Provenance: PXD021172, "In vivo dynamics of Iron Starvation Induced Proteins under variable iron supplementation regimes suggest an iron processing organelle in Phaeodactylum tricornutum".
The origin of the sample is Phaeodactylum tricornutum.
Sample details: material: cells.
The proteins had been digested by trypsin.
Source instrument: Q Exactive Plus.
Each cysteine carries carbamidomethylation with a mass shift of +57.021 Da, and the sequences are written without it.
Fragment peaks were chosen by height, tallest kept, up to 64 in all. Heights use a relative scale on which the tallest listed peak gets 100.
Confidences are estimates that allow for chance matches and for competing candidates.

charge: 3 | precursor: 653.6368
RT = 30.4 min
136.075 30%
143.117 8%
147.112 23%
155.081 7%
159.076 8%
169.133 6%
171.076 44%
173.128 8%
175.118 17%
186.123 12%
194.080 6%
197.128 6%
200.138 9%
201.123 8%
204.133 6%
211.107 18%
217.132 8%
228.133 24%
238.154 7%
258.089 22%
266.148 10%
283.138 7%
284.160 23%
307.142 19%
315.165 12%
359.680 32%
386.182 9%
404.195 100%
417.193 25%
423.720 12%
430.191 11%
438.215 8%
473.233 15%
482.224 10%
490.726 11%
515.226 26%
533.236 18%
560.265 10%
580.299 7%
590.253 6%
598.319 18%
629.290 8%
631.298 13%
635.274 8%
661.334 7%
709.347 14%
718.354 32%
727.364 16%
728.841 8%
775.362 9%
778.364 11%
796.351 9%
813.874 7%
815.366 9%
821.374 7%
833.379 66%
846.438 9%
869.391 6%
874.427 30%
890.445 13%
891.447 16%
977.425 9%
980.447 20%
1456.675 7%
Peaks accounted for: none
Interpretation: not identified